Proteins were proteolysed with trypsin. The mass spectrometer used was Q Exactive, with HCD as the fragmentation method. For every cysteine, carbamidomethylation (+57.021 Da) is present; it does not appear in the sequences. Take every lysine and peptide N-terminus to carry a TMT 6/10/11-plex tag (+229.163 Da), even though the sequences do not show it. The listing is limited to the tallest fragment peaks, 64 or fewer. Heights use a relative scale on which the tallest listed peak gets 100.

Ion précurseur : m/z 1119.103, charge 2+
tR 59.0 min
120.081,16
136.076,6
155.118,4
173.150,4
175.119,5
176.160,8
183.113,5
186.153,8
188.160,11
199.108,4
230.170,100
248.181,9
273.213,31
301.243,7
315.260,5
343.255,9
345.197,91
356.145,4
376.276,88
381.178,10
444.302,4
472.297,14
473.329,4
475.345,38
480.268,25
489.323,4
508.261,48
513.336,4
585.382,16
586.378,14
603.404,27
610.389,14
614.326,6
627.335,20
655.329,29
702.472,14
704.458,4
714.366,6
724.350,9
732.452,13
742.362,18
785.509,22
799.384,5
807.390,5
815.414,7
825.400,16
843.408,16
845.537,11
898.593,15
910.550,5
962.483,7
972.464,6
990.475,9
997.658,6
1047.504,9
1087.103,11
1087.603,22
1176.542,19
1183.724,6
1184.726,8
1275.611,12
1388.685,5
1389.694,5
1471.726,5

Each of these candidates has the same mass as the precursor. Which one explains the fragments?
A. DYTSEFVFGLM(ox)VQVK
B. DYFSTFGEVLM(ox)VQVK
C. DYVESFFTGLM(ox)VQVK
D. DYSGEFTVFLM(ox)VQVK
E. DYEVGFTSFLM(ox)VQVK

B
Looking at matched b and y ions, we get 9 for A, 14 for B, 8 for C, 8 for D and 8 for E.

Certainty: confident
Fragment annotation: [(120.081, "imm F"), (136.076, "imm Y"), (230.170, "whole tag"), (345.197, "b1"), (376.276, "y1"), (475.345, "y2"), (480.268, "a2"), (508.261, "b2"), (586.378, "y3-NH3"), (603.404, "y3"), (627.335, "a3"), (655.329, "b3"), (702.472, "y4"), (714.366, "a4"), (724.350, "b4-H2O"), (742.362, "b4"), (785.509, "y5-CH4SO"), (815.414, "a5"), (825.400, "b5-H2O"), (843.408, "b5"), (898.593, "y6-CH4SO"), (962.483, "a6"), (972.464, "b6-H2O"), (990.475, "b6"), (997.658, "y7-CH4SO"), (1047.504, "b7"), (1087.103, "precursor-CH4SO++"), (1087.603, "precursor-CH4SO++ isotope"), (1176.542, "b8"), (1183.724, "y9-CH4SO"), (1184.726, "y9-CH4SO isotope"), (1275.611, "b9"), (1388.685, "b10"), (1389.694, "b10 isotope"), (1471.726, "b11-CH4SO")]